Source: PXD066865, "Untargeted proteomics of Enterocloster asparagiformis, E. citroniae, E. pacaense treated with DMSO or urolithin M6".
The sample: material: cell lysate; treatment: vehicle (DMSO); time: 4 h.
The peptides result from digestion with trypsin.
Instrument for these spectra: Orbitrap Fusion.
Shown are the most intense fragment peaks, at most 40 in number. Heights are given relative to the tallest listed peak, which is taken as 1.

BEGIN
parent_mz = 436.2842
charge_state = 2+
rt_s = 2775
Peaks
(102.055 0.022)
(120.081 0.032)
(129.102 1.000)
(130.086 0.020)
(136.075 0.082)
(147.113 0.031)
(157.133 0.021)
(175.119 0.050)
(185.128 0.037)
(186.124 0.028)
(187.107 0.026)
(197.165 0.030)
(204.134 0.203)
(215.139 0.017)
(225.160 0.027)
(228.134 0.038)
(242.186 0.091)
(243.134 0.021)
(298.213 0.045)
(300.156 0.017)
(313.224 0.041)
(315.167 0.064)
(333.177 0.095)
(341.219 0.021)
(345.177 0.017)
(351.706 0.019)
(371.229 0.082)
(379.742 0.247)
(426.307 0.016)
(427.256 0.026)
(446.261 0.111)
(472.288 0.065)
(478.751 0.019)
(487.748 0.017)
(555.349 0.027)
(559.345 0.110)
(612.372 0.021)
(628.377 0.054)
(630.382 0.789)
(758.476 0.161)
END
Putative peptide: IKALLEGK
Assignment confidence: 99%
Modified residues: none | Formula: C40H74N10O11 | Explained intensity: 88% | Cleavages seen: 7 of 7 | Observed mass: 870.554 Da | Order not fixed by the main ion series: none
Ions assigned: 147.113 y1, 204.134 y2, 333.177 y3, 446.261 y4, 559.345 y5, 630.382 y6, 758.476 y7, 379.742 y7²⁺, 242.186 b2, 313.224 b3, 426.307 b4, 129.102 y1-H2O, 130.086 y1-NH3, 186.124 y2-H2O, 187.107 y2-NH3, 315.167 y3-H2O, 612.372 y6-H2O, 371.229 y7-NH3²⁺, 225.160 b2-NH3, 157.133 internal AL-CO, 185.128 internal AL, 215.139 internal LE-CO, 243.134 internal LE, 298.213 internal ALL, 300.156 internal LEG, 427.256 internal ALLE, 102.055 E immonium